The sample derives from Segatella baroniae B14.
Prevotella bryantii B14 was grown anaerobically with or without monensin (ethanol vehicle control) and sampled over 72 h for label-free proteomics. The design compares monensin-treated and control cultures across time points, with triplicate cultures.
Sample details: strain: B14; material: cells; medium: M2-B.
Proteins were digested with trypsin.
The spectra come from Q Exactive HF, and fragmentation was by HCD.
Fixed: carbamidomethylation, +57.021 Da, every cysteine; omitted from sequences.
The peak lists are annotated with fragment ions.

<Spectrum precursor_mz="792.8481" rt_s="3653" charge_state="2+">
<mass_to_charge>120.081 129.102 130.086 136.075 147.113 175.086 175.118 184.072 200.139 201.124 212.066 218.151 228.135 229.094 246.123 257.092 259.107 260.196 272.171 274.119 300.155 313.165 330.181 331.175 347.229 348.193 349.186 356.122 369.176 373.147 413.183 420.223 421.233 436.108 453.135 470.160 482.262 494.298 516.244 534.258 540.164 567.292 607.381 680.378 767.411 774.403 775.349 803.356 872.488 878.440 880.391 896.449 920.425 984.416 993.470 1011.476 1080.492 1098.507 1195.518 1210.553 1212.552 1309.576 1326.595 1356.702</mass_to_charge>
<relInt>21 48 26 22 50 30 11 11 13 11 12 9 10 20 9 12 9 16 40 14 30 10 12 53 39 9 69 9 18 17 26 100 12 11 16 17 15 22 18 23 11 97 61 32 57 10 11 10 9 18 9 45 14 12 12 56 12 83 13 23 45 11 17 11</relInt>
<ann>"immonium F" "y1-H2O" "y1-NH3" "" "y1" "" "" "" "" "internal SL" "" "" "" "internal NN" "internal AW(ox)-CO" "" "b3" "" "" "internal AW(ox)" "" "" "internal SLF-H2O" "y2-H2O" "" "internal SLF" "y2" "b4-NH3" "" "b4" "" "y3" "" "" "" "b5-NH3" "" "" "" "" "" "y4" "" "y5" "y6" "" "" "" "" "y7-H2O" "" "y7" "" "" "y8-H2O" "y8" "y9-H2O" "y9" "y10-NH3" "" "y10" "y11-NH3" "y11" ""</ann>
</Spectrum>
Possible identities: {"GSNNNSDESLFAW(ox)K": "high"}
Modified residues: oxidation on W13; Formula: C67H97N19O26; Error: -2.2 ppm; Explained intensity: 62%; Neutral mass: 1583.682 Da